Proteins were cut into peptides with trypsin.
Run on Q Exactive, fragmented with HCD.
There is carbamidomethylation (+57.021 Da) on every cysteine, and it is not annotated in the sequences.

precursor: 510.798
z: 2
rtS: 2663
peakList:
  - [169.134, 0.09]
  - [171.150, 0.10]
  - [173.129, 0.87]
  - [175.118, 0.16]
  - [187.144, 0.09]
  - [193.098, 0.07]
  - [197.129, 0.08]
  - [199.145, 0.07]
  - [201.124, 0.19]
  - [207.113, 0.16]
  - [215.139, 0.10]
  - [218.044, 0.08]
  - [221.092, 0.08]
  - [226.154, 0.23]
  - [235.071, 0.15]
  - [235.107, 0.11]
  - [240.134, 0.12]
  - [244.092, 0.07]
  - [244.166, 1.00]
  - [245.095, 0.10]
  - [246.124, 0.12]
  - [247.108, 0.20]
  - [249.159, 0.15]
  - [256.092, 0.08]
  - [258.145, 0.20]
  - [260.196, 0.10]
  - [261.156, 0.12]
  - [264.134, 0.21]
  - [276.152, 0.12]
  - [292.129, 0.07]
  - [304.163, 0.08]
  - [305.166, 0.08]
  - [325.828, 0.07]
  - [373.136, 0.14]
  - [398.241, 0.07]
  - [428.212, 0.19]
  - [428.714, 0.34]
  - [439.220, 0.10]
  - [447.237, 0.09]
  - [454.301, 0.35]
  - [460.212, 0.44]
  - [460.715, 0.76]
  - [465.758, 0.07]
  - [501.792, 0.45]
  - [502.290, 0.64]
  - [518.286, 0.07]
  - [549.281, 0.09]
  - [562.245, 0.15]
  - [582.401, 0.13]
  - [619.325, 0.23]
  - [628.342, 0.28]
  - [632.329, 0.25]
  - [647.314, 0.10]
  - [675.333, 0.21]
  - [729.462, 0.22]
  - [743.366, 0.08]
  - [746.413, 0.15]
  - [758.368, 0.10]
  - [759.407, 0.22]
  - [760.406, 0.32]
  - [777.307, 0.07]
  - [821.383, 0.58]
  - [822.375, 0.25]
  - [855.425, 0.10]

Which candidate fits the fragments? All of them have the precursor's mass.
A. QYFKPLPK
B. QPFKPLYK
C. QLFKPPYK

A fits best. Matching b and y ions: 5 for A, 1 for B and 0 for C.

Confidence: very strong
Assigned peaks: 244.166 (y2), 502.290 (parent-NH3++), 501.792 (parent-H2O++), 454.301 (y4), 760.406 (b6-NH3), 226.154 (y2-H2O), 759.407 (b6-H2O), 729.462 (y6), 264.134 (a2), 582.401 (y5), 647.314 (b5-NH3), 549.281 (b4-H2O), 292.129 (b2)